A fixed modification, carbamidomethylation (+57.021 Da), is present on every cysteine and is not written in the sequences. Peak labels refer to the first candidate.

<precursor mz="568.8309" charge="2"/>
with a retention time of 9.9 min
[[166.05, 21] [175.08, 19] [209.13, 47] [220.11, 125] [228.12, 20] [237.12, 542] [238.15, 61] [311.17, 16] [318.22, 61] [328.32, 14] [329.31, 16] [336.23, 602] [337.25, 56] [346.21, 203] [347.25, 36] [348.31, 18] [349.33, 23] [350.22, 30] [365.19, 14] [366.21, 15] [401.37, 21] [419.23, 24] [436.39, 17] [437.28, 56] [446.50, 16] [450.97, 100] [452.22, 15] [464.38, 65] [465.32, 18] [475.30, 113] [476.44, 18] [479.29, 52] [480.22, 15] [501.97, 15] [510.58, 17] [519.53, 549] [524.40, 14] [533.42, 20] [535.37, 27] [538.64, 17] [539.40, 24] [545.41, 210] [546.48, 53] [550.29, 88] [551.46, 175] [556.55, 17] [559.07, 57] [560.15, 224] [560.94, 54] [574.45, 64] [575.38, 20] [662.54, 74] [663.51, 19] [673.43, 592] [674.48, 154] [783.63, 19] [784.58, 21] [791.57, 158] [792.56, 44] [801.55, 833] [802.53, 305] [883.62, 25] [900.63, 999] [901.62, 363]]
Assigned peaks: 900.63 -> y8; 801.55 -> y7; 336.23 -> b3; 673.43 -> y6; 519.53 -> y9++; 237.12 -> b2; 901.62 -> y8 isotope; 802.53 -> y7 isotope; 560.15 -> precursor-H2O++; 545.41 -> b5-H2O; 346.21 -> y3; 791.57 -> b7; 674.48 -> y6 isotope; 475.30 -> y4; 450.97 -> y8++; 662.54 -> b6; 464.38 -> b4; 574.45 -> y5; 318.22 -> b3-H2O; 209.13 -> a2; 792.56 -> b7 isotope; 883.62 -> y8-NH3; 784.58 -> y7-NH3; 401.37 -> y7++; 575.38 -> y5 isotope; 663.51 -> b6 isotope; 465.32 -> b4 isotope; 476.44 -> y4 isotope
Top hit: VHVKVVEGNR - 99%
Modified residues: none | Calculated monoisotopic mass: 1135.6462 Da | Precursor error: +0.9 ppm | Share of listed intensity explained: 83% | Cleavages seen: 7 of 9 | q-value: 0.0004

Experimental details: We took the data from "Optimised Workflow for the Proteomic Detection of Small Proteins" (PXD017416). Biological source: Bacillus subtilis subsp. subtilis str. 168. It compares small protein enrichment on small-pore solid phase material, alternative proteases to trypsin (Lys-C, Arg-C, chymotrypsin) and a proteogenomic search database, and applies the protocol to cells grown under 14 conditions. Sample details: strain: 168 trp+; material: cells (intracellular proteins); extract: Arg-C digest; method: LTQ Orbitrap Elite, CID. The digestion used trypsin. The fragmentation method was CID. Fragment tolerance: 0.5 m/z.